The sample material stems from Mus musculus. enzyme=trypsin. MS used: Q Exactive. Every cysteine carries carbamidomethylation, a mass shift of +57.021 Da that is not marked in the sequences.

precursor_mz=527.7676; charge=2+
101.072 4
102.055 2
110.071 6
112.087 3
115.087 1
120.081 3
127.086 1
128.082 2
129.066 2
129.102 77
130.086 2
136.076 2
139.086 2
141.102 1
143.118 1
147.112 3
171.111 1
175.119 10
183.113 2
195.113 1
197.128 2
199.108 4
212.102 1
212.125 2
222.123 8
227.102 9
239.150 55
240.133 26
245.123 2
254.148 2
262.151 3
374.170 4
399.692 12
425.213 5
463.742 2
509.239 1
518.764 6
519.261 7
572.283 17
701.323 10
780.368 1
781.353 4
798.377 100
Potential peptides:
#1 QKPEFYSR (confidence 99%)
Molecular formula: C48H71N13O14
Precursor error: -3.5 ppm
Share of listed intensity explained: 69%
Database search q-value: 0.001
Protein's organism: Mus musculus
Fragment assignments:
y1 +R 175.119
y2 +S 262.151
y3 +Y 425.213
y4 +F 572.283
y5 +E 701.323
y6 +P 798.377
y6^2+ 399.692
y7^2+ +K 463.742
y2-NH3 245.123
y6-H2O 780.368
y6-NH3 781.353
b2-H2O 239.150
b2-NH3 240.133
a1 101.072
p-H2O^2+ 518.764
internal PE-CO 199.108
internal PE 227.102
internal PEF 374.170
imm(E) 102.055
imm(R-NH3) 112.087
imm(F) 120.081
imm(Y) 136.076